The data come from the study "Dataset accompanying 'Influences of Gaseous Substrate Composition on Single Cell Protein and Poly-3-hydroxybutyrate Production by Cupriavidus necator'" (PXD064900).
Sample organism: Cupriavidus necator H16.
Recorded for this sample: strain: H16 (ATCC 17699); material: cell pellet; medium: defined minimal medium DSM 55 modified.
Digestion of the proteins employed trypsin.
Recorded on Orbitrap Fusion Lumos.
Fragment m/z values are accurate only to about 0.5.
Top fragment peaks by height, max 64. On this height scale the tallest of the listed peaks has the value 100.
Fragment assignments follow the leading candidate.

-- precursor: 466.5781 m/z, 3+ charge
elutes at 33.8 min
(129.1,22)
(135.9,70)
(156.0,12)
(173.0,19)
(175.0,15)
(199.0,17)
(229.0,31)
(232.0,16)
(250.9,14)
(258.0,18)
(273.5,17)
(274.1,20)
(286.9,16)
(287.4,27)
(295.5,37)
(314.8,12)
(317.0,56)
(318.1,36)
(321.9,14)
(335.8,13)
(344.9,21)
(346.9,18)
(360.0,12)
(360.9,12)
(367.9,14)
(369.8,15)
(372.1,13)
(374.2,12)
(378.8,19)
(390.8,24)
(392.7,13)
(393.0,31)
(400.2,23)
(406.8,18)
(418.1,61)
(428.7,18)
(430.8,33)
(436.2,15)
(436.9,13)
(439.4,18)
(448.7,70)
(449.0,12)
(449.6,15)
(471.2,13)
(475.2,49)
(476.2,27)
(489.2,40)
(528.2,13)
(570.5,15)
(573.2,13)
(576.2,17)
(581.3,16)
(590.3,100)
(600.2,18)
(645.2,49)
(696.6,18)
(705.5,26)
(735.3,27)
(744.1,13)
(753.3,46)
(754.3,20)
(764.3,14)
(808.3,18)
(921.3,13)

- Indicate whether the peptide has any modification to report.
  Yes. To be listed: oxidation on M3.

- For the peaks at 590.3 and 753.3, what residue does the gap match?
  The observed gap, 163.0, agrees with the residue mass of tyrosine (Y), 163.1.

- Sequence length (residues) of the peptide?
  13 residues in total.

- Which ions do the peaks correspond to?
  175.0  y_1 +R
317.0  y_3 +AA
418.1  y_4 +T
489.2  y_5 +A
590.3  y_6 +T
295.5  y_6(2+)
753.3  y_7 +Y
600.2  y_11(2+)
475.2  b_4
645.2  b_6 +VA
808.3  b_7 +Y
471.2  y_5-H2O
573.2  y_6-NH3
135.9  imm(Y)
754.3  y_7 isotope

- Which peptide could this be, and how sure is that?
  1. KAM(+15.99)QVAYTATAAR (99%)

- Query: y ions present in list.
  y1, y3, y4, y5, y6, y7 and y11.

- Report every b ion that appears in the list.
  b4, b6 and b7.